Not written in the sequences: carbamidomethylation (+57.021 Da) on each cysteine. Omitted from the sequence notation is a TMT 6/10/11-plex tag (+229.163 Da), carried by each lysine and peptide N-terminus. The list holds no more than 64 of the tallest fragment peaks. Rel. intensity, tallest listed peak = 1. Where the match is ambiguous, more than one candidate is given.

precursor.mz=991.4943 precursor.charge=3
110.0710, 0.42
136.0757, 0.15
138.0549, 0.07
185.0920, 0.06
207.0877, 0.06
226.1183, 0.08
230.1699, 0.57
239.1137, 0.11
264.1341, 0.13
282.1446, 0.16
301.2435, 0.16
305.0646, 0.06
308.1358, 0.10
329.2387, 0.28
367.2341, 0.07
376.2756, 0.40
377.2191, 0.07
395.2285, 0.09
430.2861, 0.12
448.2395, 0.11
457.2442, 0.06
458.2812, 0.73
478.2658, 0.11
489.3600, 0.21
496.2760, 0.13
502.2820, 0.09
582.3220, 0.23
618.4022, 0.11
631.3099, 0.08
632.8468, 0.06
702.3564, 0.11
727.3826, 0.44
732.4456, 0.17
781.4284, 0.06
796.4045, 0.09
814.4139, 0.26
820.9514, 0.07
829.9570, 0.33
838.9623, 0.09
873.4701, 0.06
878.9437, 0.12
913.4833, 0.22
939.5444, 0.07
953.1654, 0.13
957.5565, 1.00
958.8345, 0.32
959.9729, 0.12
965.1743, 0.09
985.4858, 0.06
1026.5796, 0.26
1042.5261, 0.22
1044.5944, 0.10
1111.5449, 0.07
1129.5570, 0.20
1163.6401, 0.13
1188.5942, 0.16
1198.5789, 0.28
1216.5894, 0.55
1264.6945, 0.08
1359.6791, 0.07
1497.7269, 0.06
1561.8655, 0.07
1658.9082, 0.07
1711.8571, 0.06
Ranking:
1) VEPGDSVESSPPSITHS(ph)PQNELK 99%
Elemental formula: C119[13C]8H205N30[15N]2O47P
Calculated monoisotopic mass: 2971.4582 Da
Error: +1.0 ppm
Matched intensity: 85%
Cleavages seen: 15 of 22
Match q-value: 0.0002
Source protein: Zinc finger protein 800 (Zfp800, A0A0G2JY61)
Measured neutral mass: 2971.461 Da
Stretches of unproven order: P3-D5, P11-S13, I14-T15, H16-S17, P18-Q19
Peak assignments: Imm-H = 110.0710 | int SP = 185.0920 | int PQ = 226.1183 | intact tag = 230.1699 | int TH = 239.1137 | int SPP-H2O = 264.1341 | int SPP = 282.1446 | a1 = 301.2435 | int HS(ph) = 305.0646 | b1 = 329.2387 | y1 = 376.2756 | int PPSI = 395.2285 | a2 = 430.2861 | b2 = 458.2812 | y2 = 489.3600 | int PPSIT = 496.2760 | y8-H3PO4^2 = 582.3220 | y3 = 618.4022 | y8^2 = 631.3099 | y9-H3PO4^2 = 632.8468 | b5 = 727.3826 | y4 = 732.4456 | y12-H3PO4^2 = 781.4284 | b6-H2O = 796.4045 | b6 = 814.4139 | y13-H3PO4^2 = 829.9570 | y14-H3PO4^2 = 873.4701 | y13^2 = 878.9437 | b7 = 913.4833 | y6-H2O = 939.5444 | y6 = 957.5565 | precursor-H3PO4^3 = 958.8345 | precursor-H2O^3 = 985.4858 | y7-H3PO4 = 1026.5796 | b8 = 1042.5261 | b9-H2O = 1111.5449 | b9 = 1129.5570 | y8-H3PO4 = 1163.6401 | a10 = 1188.5942 | b10-H2O = 1198.5789 | b10 = 1216.5894 | y9-H3PO4 = 1264.6945 | b13 = 1497.7269 | y12-H3PO4 = 1561.8655 | y13-H3PO4 = 1658.9082 | b15 = 1711.8571

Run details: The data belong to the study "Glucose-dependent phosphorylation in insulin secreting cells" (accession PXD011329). Organism: Rattus norvegicus. Sample conditions: strain: INS-1E; material: cell lysate; medium: Krebs-Ringer bicarbonate HEPES buffer; extract: TiO2 phosphopeptide-enriched; multiplexed conditions: high glucose 16.7 mM and low glucose 2.5 mM at 5, 30 and 60 min. Proteins were digested with trypsin. Instrument | LTQ Orbitrap Elite.